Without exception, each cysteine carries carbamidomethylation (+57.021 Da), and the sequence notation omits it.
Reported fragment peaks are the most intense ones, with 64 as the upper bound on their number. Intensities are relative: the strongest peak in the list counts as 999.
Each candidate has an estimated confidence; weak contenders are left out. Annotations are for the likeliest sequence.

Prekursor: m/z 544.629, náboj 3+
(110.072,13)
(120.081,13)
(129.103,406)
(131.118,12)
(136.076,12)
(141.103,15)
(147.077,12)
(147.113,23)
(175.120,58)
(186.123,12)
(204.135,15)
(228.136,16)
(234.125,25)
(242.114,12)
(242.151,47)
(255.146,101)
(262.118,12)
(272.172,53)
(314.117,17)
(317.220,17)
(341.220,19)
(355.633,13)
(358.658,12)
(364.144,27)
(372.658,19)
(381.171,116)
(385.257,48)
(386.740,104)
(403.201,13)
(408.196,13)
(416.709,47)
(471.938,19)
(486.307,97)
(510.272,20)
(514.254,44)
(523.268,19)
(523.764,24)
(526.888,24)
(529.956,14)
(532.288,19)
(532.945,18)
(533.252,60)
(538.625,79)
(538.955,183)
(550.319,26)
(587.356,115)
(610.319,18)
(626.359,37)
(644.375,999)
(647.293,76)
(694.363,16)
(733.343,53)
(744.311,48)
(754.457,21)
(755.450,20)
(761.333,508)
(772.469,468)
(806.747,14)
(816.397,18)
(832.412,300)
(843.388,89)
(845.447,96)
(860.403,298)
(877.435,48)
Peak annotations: 175.12: y1, 272.17: y2, 385.26: y3, 486.31: y4, 587.36: y5, 644.38: y6, 772.47: y7, 386.74: y7²⁺, 550.32: y10²⁺, 262.12: b2, 533.25: b4, 647.29: b5, 761.33: b6, 381.17: b6²⁺, 860.40: b7, 523.27: b9²⁺, 255.15: y2-NH3, 626.36: y6-H2O, 754.46: y7-H2O, 755.45: y7-NH3, 744.31: b6-NH3, 372.66: b6-NH3²⁺, 843.39: b7-NH3, 514.25: b9-H2O²⁺, 234.13: a2, 733.34: a6, 832.41: a7, 538.63: prec-H2O³⁺, 538.96: prec-NH3³⁺, 186.12: internal KG, 120.08: Imm-F, 523.76: b9²⁺ iso1
Hits:
- NFRDNNVKGTTLPR (99%)
Matched intensity: 79%
Bonds covered: 11 of 13
Species: Homo sapiens
Measured neutral mass: 1630.865 Da

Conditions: organism=Homo sapiens. Proteins were proteolysed with trypsin. Fragmentation | HCD.